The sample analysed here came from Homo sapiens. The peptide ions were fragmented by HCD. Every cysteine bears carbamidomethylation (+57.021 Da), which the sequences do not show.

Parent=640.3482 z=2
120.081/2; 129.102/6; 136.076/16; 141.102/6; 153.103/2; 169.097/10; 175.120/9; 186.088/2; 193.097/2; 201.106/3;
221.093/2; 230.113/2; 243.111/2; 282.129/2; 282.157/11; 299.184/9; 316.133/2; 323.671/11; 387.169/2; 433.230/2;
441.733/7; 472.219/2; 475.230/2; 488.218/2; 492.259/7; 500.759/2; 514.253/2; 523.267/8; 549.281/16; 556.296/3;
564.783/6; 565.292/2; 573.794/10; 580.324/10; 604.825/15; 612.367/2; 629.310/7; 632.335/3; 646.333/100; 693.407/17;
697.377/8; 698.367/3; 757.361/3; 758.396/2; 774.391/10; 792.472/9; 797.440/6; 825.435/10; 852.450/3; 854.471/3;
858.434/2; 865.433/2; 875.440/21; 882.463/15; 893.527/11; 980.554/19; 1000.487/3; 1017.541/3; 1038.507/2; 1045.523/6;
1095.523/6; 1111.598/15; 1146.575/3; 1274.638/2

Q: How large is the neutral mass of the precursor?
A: Subtract 1.00728 from the m/z and multiply the result by 2: 1278.682 Da.

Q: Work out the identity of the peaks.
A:
| m/z | ion |
|---|---|
| 980.554 | y8 |
| 693.407 | y5 |
| 136.076 | imm. Y |
| 1111.598 | y9 |
| 604.825 | y10^2 |
| 893.527 | y7 |
| 580.324 | y4 |
| 169.097 | b2 |
| 792.472 | y6 |
| 141.102 | a2 |
| 129.102 | y1-H2O |
| 556.296 | y9^2 |
| 282.129 | b3-H2O |
| 316.133 | int(PMS) |
| 387.169 | b4 |
| 488.218 | b5 |

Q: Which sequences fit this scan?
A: APMSTVLYNRK
Probability correct: 0.99

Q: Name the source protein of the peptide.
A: NudC domain-containing protein 1 (NUDCD1, Q96RS6), residues 524 to 534.

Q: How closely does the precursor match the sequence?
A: With a calculated m/z of 640.3450, the error comes to +5.0 ppm.